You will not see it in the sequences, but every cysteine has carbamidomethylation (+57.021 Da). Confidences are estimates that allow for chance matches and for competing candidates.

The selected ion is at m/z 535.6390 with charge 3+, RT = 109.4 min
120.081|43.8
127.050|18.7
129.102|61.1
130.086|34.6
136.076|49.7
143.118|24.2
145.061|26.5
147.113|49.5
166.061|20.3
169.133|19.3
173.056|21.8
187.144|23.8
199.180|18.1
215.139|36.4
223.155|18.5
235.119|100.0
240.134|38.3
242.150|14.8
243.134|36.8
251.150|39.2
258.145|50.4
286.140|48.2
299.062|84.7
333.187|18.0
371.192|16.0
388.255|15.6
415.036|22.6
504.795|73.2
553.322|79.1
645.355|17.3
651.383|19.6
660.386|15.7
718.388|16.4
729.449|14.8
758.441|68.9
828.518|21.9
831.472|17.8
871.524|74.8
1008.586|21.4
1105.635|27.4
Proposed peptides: {"DGLLTPHLLQELQK": "99%"}
Molecular formula: C72H121N19O22; Monoisotopic mass: 1603.8934 Da; Error: +1.1 ppm; Explained intensity: 71%; Bond coverage: 9 of 13; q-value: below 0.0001; Taxon: Dicentrarchus labrax; Residues whose order the peaks leave open: D1-G2, L4-T5, Q10-E11, L12-Q13
Identified fragments:
- 147.113: y1
- 388.255: y3
- 645.355: y5
- 758.441: y6
- 871.524: y7
- 1008.586: y8
- 504.795: y8(2+)
- 1105.635: y9
- 553.322: y9(2+)
- 660.386: y11(2+)
- 173.056: b2
- 286.140: b3
- 129.102: y1-18
- 130.086: y1-17
- 651.383: y11-18(2+)
- 145.061: a2
- 258.145: a3
- 187.144: internal LT-28
- 215.139: internal LT
- 223.155: internal HL-28
- 235.119: internal PH
- 242.150: internal LQ
- 243.134: internal EL
- 251.150: internal HL
- 371.192: internal LQE
- 718.388: internal PHLLQE

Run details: Source species: Dicentrarchus labrax. Conditions of this sample: material: liver; time: 85 days of feeding. Digested with trypsin. The spectra were recorded on Q Exactive.